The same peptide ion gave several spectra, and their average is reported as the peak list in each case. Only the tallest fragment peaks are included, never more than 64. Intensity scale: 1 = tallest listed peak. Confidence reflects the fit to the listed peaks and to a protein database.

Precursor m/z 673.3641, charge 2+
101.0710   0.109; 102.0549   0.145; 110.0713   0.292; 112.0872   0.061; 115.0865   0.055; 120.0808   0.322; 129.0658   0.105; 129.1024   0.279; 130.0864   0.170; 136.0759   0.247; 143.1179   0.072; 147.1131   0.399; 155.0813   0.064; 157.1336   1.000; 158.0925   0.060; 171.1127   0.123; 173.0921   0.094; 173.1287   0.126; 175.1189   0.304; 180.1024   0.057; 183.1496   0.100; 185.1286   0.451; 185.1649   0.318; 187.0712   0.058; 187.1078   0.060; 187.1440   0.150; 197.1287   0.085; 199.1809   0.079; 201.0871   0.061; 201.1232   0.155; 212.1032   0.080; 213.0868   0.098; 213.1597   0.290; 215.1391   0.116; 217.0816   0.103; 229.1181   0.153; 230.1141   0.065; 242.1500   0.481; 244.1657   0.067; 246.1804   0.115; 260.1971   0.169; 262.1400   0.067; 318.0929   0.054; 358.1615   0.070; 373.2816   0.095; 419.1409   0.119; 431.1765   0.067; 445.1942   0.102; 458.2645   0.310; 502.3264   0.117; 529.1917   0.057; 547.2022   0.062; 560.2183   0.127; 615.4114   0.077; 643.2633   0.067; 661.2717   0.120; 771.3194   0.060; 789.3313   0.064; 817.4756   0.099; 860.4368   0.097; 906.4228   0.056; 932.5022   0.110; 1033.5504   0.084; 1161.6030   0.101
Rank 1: ALGATDSDIEIIK, high
Modifications: none
Molecular formula: C58H100N14O22
Theoretical neutral mass: 1344.7137 Da
Bonds covered: 10 of 12
From protein: Isochorismatase family protein YecD (yecD, P0ADI7)
Position in protein: 89-101
Matched peaks: [(147.11, "y1"), (260.20, "y2"), (373.28, "y3"), (502.33, "y4"), (615.41, "y5"), (817.48, "y7"), (932.50, "y8"), (1033.55, "y9"), (1161.60, "y11"), (185.13, "b2"), (242.15, "b3"), (129.10, "y1-H2O"), (130.09, "y1-NH3"), (157.13, "a2"), (212.10, "internal GAT-H2O"), (230.11, "internal GAT"), (318.09, "internal DSD"), (358.16, "internal DIE"), (419.14, "internal TDSD"), (431.18, "internal DSDI"), (445.19, "internal SDIE"), (102.05, "Imm-E")]

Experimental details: The sample material stems from Escherichia coli. Fragmentation = HCD.